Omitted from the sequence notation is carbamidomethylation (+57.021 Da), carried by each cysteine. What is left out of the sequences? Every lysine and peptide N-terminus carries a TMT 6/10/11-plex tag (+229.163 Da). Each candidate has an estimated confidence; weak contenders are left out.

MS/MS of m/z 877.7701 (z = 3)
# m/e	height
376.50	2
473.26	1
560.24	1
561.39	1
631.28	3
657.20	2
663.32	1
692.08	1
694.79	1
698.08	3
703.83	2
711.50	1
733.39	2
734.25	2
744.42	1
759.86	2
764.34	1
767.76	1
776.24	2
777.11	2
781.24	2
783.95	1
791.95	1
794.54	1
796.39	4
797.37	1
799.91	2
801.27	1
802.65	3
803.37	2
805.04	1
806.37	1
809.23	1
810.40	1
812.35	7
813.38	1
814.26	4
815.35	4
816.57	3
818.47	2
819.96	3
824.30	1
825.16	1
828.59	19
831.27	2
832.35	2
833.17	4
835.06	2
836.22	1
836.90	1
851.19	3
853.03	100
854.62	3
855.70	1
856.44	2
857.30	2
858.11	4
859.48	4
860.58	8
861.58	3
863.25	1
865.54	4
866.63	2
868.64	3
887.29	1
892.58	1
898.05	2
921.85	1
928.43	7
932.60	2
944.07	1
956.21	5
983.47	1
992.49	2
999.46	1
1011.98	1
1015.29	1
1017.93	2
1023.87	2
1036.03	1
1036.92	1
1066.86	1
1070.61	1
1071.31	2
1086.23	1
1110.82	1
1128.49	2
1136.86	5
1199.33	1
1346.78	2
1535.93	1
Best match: NHS(ph)PS(ph)PPVTPTGAAPSLASPK - fair, 65%; or NHS(ph)PSPPVT(ph)PTGAAPSLASPK - speculative, 25%; or NHSPS(ph)PPVT(ph)PTGAAPSLASPK - speculative, 5%
Too few site-determining ions to place the modification firmly.
Protein: NHS-like protein 1 (NHSL1, Q5SYE7) | Location: 1384-1404 | Organism: Homo sapiens
Peak assignments (top candidate): 814.26 b5-H3PO4 | 860.58 y16++ | 928.43 y7

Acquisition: Organism(s): Homo sapiens. Protease for the digest: trypsin. Instrument and fragmentation method: Orbitrap Fusion Lumos, CID. Fragment masses are of low resolution, good to about 0.5 m/z.